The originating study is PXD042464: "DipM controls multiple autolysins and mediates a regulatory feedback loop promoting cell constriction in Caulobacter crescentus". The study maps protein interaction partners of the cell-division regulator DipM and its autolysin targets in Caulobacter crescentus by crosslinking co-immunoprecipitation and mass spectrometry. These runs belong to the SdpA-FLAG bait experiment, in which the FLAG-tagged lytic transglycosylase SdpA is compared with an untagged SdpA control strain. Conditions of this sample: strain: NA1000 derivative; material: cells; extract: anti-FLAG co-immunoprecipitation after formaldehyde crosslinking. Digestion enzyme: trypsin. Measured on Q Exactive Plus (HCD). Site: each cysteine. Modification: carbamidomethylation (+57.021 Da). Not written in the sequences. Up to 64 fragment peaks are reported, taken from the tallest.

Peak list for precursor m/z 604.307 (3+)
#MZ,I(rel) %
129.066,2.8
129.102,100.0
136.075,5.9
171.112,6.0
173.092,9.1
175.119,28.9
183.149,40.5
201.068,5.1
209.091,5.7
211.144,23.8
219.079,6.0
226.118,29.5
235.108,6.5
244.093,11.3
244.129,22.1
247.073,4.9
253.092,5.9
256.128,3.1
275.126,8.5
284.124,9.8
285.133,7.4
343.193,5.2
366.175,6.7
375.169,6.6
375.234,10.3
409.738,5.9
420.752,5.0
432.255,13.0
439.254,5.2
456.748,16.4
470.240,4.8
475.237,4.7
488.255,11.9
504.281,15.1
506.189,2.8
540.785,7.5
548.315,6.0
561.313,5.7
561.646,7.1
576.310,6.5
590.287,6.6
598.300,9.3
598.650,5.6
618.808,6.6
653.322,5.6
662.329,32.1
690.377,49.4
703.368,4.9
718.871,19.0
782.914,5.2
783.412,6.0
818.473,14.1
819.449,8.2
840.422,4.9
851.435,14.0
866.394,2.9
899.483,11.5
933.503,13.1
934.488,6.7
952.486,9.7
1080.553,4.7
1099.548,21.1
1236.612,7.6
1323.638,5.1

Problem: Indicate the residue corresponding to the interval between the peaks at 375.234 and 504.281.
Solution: The spacing of 129.047 matches glutamate (E), whose residue mass is 129.043.

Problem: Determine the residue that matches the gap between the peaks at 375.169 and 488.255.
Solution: gap=113.086; residue=leucine or isoleucine (L/I); residue mass=113.084

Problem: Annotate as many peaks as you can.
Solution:
y1	175.119
y3	375.234
y4	504.281
y6	690.377
y7	818.473
y7++	409.738
y8	933.503
y9	1080.553
y9++	540.785
y10++	598.300
y12	1323.638
y12++	662.329
y13++	718.871
y14++	782.914
y15++	840.422
b2	247.073
b3	375.169
b4	488.255
b7++	366.175
y4-NH3++	244.129
y12-H2O++	653.322
b4-H2O	470.240
a2	219.079
internal GAD	244.093
y14++ iso1	783.412

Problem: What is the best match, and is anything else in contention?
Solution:
- MDKIGADFDKSVESIR | 99%

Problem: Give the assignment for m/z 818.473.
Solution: Peak m/z 818.473 -> y7: the last 7 residues (KSVESIR), charge 1+.

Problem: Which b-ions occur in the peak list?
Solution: b2, b3, b4 and b7.

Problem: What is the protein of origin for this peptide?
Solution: Elongation factor G (fusA, B8H414), residues 137 to 152.

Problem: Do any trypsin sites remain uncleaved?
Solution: Missed after K3 and K10; count 2.